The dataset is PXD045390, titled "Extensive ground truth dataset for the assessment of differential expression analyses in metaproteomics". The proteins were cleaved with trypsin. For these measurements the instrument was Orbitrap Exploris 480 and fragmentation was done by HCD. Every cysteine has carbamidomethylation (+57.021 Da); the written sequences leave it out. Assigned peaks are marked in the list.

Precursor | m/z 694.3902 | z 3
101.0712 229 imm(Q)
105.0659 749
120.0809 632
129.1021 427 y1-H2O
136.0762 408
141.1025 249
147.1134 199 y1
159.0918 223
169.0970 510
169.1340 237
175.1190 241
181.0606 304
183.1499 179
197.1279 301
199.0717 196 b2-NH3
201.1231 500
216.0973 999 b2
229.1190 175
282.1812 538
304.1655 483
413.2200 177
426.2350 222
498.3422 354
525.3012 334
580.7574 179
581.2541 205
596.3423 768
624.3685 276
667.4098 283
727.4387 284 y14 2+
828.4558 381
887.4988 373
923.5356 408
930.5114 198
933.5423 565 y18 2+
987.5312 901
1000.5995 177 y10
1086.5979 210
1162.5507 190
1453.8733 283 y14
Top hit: SQPAIMPLDKLGIADALSLK (0.60)